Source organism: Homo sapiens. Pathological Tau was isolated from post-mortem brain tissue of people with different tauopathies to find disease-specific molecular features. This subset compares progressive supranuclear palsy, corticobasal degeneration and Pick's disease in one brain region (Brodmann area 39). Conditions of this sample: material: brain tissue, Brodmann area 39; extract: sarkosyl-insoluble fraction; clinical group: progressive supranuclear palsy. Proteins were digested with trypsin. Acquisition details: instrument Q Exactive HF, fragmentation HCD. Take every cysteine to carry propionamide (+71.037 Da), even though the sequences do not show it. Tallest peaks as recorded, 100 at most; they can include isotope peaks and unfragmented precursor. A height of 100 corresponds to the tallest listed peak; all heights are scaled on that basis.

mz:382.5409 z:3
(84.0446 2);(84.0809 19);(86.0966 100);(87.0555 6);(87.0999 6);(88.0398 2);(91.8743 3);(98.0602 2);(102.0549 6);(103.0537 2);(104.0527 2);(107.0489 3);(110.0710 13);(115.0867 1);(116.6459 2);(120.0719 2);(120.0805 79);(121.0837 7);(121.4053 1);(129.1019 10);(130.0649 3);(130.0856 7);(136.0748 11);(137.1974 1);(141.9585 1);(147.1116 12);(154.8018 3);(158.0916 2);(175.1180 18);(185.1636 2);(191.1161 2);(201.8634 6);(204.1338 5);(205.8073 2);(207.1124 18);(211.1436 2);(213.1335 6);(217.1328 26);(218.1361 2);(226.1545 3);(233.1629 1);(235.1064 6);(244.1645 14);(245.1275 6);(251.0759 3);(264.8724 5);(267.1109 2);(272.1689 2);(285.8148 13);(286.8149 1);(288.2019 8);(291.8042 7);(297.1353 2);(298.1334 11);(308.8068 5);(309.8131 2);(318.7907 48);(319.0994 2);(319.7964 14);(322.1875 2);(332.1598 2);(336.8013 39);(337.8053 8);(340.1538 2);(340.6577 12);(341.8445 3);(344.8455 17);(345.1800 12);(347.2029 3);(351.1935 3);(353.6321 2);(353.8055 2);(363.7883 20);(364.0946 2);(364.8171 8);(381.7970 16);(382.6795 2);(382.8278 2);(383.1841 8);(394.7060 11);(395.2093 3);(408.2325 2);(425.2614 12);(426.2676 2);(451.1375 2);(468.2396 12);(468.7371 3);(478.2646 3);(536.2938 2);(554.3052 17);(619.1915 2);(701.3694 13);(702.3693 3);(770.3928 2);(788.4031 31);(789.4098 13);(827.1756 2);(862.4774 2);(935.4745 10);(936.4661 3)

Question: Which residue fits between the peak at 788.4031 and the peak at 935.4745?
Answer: The difference is 147.0714, which corresponds to phenylalanine (F), residue mass 147.0684.

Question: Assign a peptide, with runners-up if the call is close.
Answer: LPFSFEHIR
ID confidence: confident, 99%

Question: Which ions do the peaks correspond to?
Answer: 175.1180 is y_1 +R; 288.2019 is y_2 +I; 425.2614 is y_3 +H; 213.1335 is y_3²⁺; 554.3052 is y_4 +E; 701.3694 is y_5 +F; 351.1935 is y_5²⁺; 788.4031 is y_6 +S; 394.7060 is y_6²⁺; 935.4745 is y_7 +F; 468.2396 is y_7²⁺; 344.8455 is y_8³⁺ +P; 211.1436 is b_2 +LP; 158.0916 is y_1-NH3; 408.2325 is y_3-NH3; 536.2938 is y_4-H2O; 770.3928 is y_6-H2O; 207.1124 is int. FS-CO; 217.1328 is int. PF-CO; 235.1064 is int. FS; 245.1275 is int. PF; 332.1598 is int. PFS; 84.0446 is immonium E-H2O; 86.0966 is immonium L/I; 102.0549 is immonium E; 110.0710 is immonium H; 120.0805 is immonium F; 87.0999 is immonium L/I M+1; 121.0837 is immonium F M+1; 218.1361 is int. PF-CO M+1; 345.1800 is y_8³⁺ M+1; 395.2093 is y_6²⁺ M+1; 426.2676 is y_3 M+1; 468.7371 is y_7²⁺ M+1; 702.3693 is y_5 M+1; 789.4098 is y_6 M+1